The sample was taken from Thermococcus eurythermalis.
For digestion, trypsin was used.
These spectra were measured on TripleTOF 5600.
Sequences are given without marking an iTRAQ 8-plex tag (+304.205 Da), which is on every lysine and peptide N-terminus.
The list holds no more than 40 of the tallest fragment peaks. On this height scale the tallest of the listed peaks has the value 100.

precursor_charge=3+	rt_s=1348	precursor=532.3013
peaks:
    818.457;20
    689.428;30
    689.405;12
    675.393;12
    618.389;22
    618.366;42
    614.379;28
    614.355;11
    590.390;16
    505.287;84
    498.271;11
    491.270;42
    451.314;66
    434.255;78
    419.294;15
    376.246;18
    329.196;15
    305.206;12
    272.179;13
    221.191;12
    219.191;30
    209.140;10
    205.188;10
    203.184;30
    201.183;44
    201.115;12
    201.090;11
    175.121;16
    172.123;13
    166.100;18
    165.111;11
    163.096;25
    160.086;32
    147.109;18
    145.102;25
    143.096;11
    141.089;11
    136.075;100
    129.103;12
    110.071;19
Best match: EAIAEYYK
Estimated confidence: 0.99
Also possible: -
Modified residues: only the fixed ones; Elemental formula: C60[13C]14H115N15[15N]2O21; Calculated mass: 1593.8864 Da; Error: -2.7 ppm; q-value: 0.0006; Source protein: Aminotransferase (TEU_00135, A0A097QQV8); Location: 77-84; Observed mass: 1593.882 Da; Stretches of unproven order: none
Identified fragments: 136.075 [imm. Y], 434.255 [b1], 451.314 [y1], 505.287 [b2], 590.390 [a3], 614.379 [y2], 618.366 [b3], 689.405 [b4], 818.457 [b5]